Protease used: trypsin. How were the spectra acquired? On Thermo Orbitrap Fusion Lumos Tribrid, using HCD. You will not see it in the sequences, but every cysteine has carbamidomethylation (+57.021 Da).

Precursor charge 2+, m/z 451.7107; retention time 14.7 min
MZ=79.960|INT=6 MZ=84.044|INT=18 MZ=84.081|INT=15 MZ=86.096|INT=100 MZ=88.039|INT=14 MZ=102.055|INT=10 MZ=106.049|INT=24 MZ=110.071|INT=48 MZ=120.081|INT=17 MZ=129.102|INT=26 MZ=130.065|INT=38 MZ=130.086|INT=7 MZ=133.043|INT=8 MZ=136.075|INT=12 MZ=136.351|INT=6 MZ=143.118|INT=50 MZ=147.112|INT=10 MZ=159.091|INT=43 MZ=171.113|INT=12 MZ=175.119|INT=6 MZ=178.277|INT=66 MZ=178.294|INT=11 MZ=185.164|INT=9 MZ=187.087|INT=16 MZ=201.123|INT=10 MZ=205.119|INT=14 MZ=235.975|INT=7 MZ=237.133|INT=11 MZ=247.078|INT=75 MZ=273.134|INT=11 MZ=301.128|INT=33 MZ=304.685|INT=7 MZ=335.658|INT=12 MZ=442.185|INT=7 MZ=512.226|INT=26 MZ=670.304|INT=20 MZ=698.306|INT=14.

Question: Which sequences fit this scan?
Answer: HYGPGWVS (95%)

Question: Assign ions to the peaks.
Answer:
88.039,y1-H2O
106.049,y1
110.071,immonium H
136.075,immonium Y
159.091,immonium W
205.119,y2
273.134,a2
301.128,b2
512.226,b5
698.306,b6

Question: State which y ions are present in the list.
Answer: y1 and y2.